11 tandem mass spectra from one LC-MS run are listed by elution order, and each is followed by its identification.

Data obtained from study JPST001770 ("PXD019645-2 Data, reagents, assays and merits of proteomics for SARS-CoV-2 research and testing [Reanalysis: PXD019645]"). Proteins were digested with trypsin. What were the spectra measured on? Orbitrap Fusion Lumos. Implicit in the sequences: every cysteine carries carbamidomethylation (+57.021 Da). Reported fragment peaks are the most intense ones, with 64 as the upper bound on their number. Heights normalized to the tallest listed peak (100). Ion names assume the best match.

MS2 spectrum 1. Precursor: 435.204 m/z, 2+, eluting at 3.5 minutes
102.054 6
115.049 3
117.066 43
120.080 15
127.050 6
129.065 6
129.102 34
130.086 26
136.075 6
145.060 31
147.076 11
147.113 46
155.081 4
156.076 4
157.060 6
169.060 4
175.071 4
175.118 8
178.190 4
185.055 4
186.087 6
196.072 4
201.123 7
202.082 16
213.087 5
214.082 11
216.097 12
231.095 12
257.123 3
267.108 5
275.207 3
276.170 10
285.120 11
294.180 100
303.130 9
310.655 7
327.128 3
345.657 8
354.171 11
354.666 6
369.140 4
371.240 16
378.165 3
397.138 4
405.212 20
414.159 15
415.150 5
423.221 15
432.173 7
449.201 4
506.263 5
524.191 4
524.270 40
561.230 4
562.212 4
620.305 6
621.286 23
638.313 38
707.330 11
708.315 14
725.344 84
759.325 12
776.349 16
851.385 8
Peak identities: y1 (147.11); y2 (294.18); y3 (423.22); y4 (524.27); y5 (638.31); y6 (725.34); b2 (145.06); y1-H2O (129.10); y1-NH3 (130.09); y2-H2O (276.17); y3-H2O (405.21); y4-H2O (506.26); y5-H2O (620.31); y5-NH3 (621.29); y5-H2O++ (310.66); y6-H2O (707.33); y6-NH3 (708.32); y6-H2O++ (354.17); y6-NH3++ (354.67); b2-H2O (127.05); b3-H2O (214.08); a2 (117.07); int(SS-CO) (147.08); int(SS-H2O) (157.06); int(SS) (175.07); int(SN) (202.08); int(TE-H2O) (213.09); int(NT) (216.10); int(TE) (231.10); int(SNT-H2O) (285.12); int(SNT) (303.13); int(TEF) (378.17); int(SNTE) (432.17); E immonium (102.05); F immonium (120.08)
Plausible peptides:
* GSSNTEFK, probability 99%
Modified residues: none
Cleavages seen: 6 of 7
Observed mass: 868.393 Da

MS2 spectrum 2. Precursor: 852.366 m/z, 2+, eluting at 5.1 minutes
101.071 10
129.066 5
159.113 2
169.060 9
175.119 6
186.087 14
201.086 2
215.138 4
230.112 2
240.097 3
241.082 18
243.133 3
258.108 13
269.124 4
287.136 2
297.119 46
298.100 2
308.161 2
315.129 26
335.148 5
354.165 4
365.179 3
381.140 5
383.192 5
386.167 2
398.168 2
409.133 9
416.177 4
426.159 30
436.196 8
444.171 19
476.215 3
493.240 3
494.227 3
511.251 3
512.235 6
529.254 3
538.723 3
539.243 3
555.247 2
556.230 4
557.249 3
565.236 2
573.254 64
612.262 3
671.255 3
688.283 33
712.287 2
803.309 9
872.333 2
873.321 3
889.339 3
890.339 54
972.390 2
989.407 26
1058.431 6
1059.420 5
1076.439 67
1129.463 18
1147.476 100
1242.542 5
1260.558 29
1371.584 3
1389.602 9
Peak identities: y1 (175.12); y2 (335.15); y3 (436.20); y4 (573.25); y5 (688.28); y6 (803.31); y7 (890.34); y8 (989.41); y9 (1076.44); y9++ (538.72); y10 (1147.48); y11 (1260.56); y12 (1389.60); b3 (315.13); b4 (444.17); b5 (557.25); y4-H2O (555.25); y4-NH3 (556.23); y5-NH3 (671.26); y7-H2O (872.33); y7-NH3 (873.32); y8-NH3 (972.39); y9-H2O (1058.43); y9-NH3 (1059.42); y10-H2O (1129.46); y10-H2O++ (565.24); y11-H2O (1242.54); y12-H2O (1371.58); b2-H2O (169.06); b3-H2O (297.12); b3-NH3 (298.10); b4-H2O (426.16); b5-H2O (539.24); a3 (287.14); a4 (416.18); int(GQ) (186.09); int(EI-CO) (215.14); int(QE-CO) (230.11); int(QE-H2O) (240.10); int(EI) (243.13); int(QE) (258.11); Q immonium (101.07)
Plausible peptides:
* EGQEIASVSDDHTCR, probability 99%
Modified residues: only the fixed ones
Cleavages seen: 12 of 14
Observed mass: 1702.717 Da

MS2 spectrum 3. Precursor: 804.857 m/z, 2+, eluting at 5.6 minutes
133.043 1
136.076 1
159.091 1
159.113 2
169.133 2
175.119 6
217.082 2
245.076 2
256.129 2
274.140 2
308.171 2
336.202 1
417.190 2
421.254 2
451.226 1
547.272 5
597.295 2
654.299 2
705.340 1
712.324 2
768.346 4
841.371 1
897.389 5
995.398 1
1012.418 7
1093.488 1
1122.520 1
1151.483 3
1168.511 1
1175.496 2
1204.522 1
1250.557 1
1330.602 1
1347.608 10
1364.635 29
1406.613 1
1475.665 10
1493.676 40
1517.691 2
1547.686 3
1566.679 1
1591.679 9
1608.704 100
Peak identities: y1 (175.12); y5 (654.30); y6 (768.35); y7 (897.39); y9 (1168.51); y11 (1364.64); y12 (1493.68); b2 (245.08); b5 (597.30); b6 (712.32); b7 (841.37); b9 (1012.42); b10 (1175.50); y3-NH3 (417.19); y9-NH3 (1151.48); y10-NH3 (1250.56); y11-NH3 (1347.61); y12-H2O (1475.67); b9-NH3 (995.40); a2 (217.08); precursor (1608.70); C(cam) immonium (133.04); Y immonium (136.08)
Plausible peptides:
* DEPVRDENGYCVR, probability 99%
Modified residues: only the fixed ones
Cleavages seen: 10 of 12
Observed mass: 1607.699 Da

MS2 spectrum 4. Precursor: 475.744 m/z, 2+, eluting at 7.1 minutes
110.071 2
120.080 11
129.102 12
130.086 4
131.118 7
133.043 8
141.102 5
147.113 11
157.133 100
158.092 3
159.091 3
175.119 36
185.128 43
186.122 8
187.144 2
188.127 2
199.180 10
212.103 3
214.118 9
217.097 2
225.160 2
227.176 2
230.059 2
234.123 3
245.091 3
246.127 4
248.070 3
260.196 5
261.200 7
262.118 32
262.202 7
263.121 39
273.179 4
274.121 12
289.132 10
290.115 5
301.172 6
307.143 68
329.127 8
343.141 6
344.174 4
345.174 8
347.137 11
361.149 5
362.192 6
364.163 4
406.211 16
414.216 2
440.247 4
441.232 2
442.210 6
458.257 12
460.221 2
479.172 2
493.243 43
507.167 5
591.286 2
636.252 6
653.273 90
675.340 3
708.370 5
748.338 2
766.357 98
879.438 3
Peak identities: y1 (147.11); y2 (307.14); y3 (406.21); y4 (493.24); y5 (653.27); y6 (766.36); y7 (879.44); b2 (185.13); y1-H2O (129.10); y1-NH3 (130.09); y2-H2O (289.13); y2-NH3 (290.12); y5-NH3 (636.25); a2 (157.13); int(LL-CO) (199.18); int(LL) (227.18); int(CS-H2O) (230.06); int(LC-CO) (246.13); int(CS) (248.07); int(LC) (274.12); int(CSV-H2O) (329.13); int(CSV) (347.14); int(LCSV) (460.22); int(CSVC) (507.17); C(cam) immonium (133.04)
Plausible peptides:
* ALLCSVCK, probability 99%
Modified residues: only the fixed ones
Cleavages seen: 7 of 7
Observed mass: 949.473 Da

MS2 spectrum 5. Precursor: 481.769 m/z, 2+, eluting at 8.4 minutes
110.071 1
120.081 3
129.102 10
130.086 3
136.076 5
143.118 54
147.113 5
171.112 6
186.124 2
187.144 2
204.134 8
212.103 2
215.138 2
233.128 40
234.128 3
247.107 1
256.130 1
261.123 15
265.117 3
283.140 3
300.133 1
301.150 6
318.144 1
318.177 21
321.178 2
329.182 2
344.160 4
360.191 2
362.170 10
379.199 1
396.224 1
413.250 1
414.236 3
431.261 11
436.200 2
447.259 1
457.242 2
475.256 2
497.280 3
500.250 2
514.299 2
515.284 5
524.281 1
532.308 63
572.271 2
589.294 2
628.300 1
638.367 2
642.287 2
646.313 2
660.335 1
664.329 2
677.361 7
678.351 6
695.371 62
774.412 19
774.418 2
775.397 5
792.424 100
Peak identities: y1 (147.11); y2 (204.13); y3 (318.18); y4 (431.26); y5 (532.31); y6 (695.37); y7 (792.42); b2 (171.11); y1-H2O (129.10); y1-NH3 (130.09); y2-H2O (186.12); y3-NH3 (301.15); y4-H2O (413.25); y4-NH3 (414.24); y5-H2O (514.30); y5-NH3 (515.28); y6-H2O (677.36); y6-NH3 (678.35); y7-H2O (774.41); y7-NH3 (775.40); a2 (143.12); int(TL-CO) (187.14); int(TL) (215.14); int(PY-CO) (233.13); int(YT-H2O) (247.11); int(PY) (261.12); int(YT) (265.12); int(TLN) (329.18); int(PYT-H2O) (344.16); int(PYT) (362.17); int(IPYT) (475.26); int(PYTLN) (589.29); Y immonium (136.08)
Plausible peptides:
* GIPYTLNGK, probability 99%
Modified residues: none
Cleavages seen: 7 of 8
Observed mass: 961.523 Da

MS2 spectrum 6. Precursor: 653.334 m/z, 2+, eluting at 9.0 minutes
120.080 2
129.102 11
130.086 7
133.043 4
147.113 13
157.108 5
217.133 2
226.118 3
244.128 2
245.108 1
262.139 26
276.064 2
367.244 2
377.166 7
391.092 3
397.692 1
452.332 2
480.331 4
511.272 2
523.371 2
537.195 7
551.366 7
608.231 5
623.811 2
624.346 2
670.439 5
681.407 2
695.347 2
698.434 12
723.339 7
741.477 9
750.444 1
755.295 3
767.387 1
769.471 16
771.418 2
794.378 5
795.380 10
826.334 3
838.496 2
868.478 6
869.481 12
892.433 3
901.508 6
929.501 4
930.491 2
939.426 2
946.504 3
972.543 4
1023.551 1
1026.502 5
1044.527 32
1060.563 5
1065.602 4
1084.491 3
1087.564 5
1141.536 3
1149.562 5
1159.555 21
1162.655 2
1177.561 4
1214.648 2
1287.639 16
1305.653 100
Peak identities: y1 (147.11); y2 (262.14); y3 (377.17); y4 (537.20); y5 (608.23); y6 (755.30); y7 (826.33); y8 (939.43); y10 (1149.56); b3 (367.24); b4 (480.33); b5 (551.37); b6 (698.43); b7 (769.47); b8 (929.50); b9 (1044.53); b10 (1159.56); y1-H2O (129.10); y1-NH3 (130.09); y2-H2O (244.13); b6-NH3 (681.41); b10-H2O (1141.54); a4 (452.33); a5 (523.37); a6 (670.44); a7 (741.48); a8 (901.51); precursor (1305.65); int(CD) (276.06); int(CDD) (391.09); F immonium (120.08); C(cam) immonium (133.04)
Plausible peptides:
* RPLLAFACDDK, probability 99%
Modified residues: only the fixed ones
Cleavages seen: 9 of 10
Observed mass: 1304.653 Da

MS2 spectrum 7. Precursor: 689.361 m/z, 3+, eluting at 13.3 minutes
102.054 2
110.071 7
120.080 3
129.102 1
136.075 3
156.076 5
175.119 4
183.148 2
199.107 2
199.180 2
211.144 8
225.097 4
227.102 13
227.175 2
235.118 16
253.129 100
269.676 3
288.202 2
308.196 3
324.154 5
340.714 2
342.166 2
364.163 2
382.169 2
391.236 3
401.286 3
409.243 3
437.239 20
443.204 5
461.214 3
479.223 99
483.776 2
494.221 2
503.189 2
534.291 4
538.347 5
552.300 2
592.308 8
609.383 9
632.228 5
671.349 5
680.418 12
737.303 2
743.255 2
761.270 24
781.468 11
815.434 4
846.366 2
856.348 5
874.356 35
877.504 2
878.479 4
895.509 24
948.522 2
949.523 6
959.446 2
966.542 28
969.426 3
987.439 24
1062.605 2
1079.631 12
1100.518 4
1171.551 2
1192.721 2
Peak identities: y1 (175.12); y2 (288.20); y3 (401.29); y4 (538.35); y4++ (269.68); y5 (609.38); y6 (680.42); y6++ (340.71); y7 (781.47); y7++ (391.24); y8 (895.51); y9 (966.54); y9++ (483.78); y10 (1079.63); y11 (1192.72); b2 (225.10); b4 (503.19); b5 (632.23); b6 (761.27); b7 (874.36); b8 (987.44); b8++ (494.22); b9 (1100.52); b10 (1171.55); y8-H2O (877.50); y8-NH3 (878.48); y9-H2O (948.52); y9-NH3 (949.52); y10-NH3 (1062.61); b6-H2O (743.26); b7-H2O (856.35); b8-H2O (969.43); a7 (846.37); a8 (959.45); int(LL-CO) (199.18); int(LL) (227.18); E immonium (102.05); H immonium (110.07); Y immonium (136.08)
Plausible peptides:
* HSDYEELLLANTAAHIIR, probability 99%
Modified residues: none
Cleavages seen: 15 of 17
Observed mass: 2065.061 Da

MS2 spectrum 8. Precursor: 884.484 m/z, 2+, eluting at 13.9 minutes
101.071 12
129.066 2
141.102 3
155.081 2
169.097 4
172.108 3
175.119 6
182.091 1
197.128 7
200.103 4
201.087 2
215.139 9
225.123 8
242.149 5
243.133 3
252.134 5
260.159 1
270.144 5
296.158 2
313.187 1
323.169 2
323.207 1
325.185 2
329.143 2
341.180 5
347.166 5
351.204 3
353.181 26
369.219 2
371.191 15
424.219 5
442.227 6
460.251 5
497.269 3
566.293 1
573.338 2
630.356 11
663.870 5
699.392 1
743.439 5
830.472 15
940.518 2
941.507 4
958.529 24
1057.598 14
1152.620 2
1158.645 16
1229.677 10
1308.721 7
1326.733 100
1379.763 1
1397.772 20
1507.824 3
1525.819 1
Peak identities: y1 (175.12); y3 (347.17); y4 (460.25); y5 (573.34); y6 (630.36); y7 (743.44); y8 (830.47); y9 (958.53); y10 (1057.60); y11 (1158.65); y12 (1229.68); y13 (1326.73); y13++ (663.87); y14 (1397.77); y14++ (699.39); y15 (1525.82); b2 (243.13); b3 (371.19); b4 (442.23); b13 (1308.72); y9-H2O (940.52); y9-NH3 (941.51); y14-H2O (1379.76); y15-H2O (1507.82); b2-H2O (225.12); b3-H2O (353.18); b4-H2O (424.22); a2 (215.14); int(AP-CO) (141.10); int(AP) (169.10); int(QA-CO) (172.11); int(QA) (200.10); int(LQ) (242.15); int(PAT-H2O) (252.13); int(PAT) (270.14); int(LQA) (313.19); int(APAT) (341.18); int(PATVQ) (497.27); Q immonium (101.07)
Plausible peptides:
* ELQAPATVQSLGLLGDR, probability 99%
Modified residues: none
Cleavages seen: 14 of 16
Observed mass: 1766.953 Da

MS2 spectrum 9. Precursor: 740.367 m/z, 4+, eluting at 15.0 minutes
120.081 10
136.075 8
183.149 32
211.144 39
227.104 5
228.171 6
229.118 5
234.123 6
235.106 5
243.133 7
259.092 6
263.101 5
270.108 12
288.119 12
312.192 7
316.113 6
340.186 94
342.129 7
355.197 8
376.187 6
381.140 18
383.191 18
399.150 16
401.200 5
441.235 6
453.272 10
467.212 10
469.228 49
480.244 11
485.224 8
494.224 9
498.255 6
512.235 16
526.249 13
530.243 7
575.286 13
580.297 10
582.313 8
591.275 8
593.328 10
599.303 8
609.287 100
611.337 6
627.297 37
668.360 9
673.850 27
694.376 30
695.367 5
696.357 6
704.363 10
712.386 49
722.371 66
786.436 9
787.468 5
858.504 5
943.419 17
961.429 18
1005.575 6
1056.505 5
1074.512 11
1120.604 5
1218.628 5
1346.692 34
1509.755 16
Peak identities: y7 (787.47); y8 (858.50); y9 (1005.58); y10 (1120.60); y12 (1346.69); y12++ (673.85); y13 (1509.76); b5 (575.29); b9 (961.43); b10 (1074.51); b9-H2O (943.42); b10-H2O (1056.51); F immonium (120.08); Y immonium (136.08)
Plausible peptides:
* KLMSDPDSSIIDFYPEDFAIDLNGKK, probability 90%
Modified residues: none
Cleavages seen: 9 of 25
Observed mass: 2957.439 Da

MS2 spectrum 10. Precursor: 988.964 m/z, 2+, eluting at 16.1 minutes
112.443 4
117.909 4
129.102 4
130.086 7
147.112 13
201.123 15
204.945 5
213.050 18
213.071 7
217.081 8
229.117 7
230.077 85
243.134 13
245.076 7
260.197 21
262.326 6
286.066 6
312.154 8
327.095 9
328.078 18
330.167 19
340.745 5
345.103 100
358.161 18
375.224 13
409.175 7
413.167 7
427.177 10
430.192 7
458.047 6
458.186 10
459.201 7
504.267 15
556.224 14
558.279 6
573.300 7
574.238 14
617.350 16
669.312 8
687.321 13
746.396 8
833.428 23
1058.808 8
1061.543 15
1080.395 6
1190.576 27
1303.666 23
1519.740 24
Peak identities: y1 (147.11); y2 (260.20); y3 (375.22); y4 (504.27); y5 (617.35); y6 (746.40); y7 (833.43); y9 (1061.54); y10 (1190.58); y11 (1303.67); y13 (1519.74); b2 (230.08); b3 (345.10); b4 (458.19); y1-H2O (129.10); y1-NH3 (130.09); b2-NH3 (213.05); b3-H2O (327.10); b3-NH3 (328.08); a4 (430.19); int(IS) (201.12); int(SE) (217.08); int(DI) (229.12); int(EL) (243.13); int(ED) (245.08); int(ISE-H2O) (312.15); int(ISE) (330.17); int(LED) (358.16)
Plausible peptides:
* NDDISELEDLSELEDLK, probability 99%
Modified residues: none
Cleavages seen: 13 of 16
Observed mass: 1975.913 Da

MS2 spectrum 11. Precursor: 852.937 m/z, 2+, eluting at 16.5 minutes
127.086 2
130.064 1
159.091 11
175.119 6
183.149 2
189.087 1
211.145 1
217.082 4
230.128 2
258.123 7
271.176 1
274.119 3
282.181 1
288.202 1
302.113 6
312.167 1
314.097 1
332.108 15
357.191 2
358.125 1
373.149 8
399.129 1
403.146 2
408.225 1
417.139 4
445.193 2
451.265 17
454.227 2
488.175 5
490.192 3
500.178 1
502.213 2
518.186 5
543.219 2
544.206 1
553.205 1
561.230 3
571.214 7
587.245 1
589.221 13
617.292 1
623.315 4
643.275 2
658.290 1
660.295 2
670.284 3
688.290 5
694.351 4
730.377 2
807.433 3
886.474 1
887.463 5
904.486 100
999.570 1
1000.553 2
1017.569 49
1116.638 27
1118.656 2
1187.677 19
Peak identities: y1 (175.12); y2 (288.20); y3 (451.27); y5 (623.32); y6 (694.35); y7 (807.43); y8 (904.49); y9 (1017.57); y10 (1116.64); y11 (1187.68); b2 (217.08); b3 (332.11); b4 (518.19); b5 (589.22); b6 (688.29); y2-NH3 (271.18); y8-H2O (886.47); y8-NH3 (887.46); b3-H2O (314.10); b4-H2O (500.18); b5-H2O (571.21); b6-H2O (670.28); a2 (189.09); a4 (490.19); a5 (561.23); a6 (660.30); int(LP-CO) (183.15); int(LP) (211.15); int(WA-CO) (230.13); int(WA) (258.12); int(DW-CO) (274.12); int(PLA) (282.18); int(DW) (302.11); int(WAV) (357.19); int(DWA) (373.15); int(DDW) (417.14); int(PLAGD) (454.23); int(DDWA) (488.18); int(PLAGDY) (617.29); W immonium (159.09)
Plausible peptides:
* TDDWAVLPLAGDYLR, probability 99%
Modified residues: none
Cleavages seen: 12 of 14
Observed mass: 1703.859 Da